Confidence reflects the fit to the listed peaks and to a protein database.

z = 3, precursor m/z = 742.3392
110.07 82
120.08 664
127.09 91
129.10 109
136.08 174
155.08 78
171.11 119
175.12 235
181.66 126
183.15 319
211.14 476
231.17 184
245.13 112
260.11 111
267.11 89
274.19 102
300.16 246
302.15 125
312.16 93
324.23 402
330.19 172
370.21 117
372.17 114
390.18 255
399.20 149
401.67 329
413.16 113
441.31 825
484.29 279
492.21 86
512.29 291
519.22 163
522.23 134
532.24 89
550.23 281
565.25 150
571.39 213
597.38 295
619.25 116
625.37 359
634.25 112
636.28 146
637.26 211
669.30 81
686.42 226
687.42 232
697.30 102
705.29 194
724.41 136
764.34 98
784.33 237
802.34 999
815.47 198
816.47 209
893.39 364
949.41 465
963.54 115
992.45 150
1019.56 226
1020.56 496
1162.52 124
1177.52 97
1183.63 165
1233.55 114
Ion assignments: 390.18 y3; 519.22 y4; 634.25 y5; 705.29 y6; 802.34 y7; 401.67 y7^2; 949.41 y8; 1162.52 y11; 1233.55 y12; 565.25 b5; 636.28 b6; 764.34 b7; 893.39 b8; 992.45 b9; 1177.52 b12; 372.17 y3-H2O; 784.33 y7-H2O; 619.25 b6-NH3; 300.16 internal EVA; 413.16 internal PADE; 492.21 internal YAQE; 550.23 internal PADEH; 637.26 internal PADEHS; 110.07 imm. H; 120.08 imm. F; 136.08 imm. Y
Suggested sequence: AAMQYAQEVAGGVFPADEHSF
Certainty: 0.99
Alternative assignments: nothing close
Modified residues: none | Elemental formula: C99H141N25O32S | Theoretical neutral mass: 2223.9895 Da | Share of listed intensity explained: 44% | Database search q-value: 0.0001 | Organism: Mycobacterium tuberculosis | Measured neutral mass: 2223.996 Da

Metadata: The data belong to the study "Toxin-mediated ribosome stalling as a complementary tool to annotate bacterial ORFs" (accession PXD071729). The biological source of the sample is Mycobacterium tuberculosis H37Rv. Peptides were produced with trypsin as the protease. Acquired on Orbitrap Eclipse.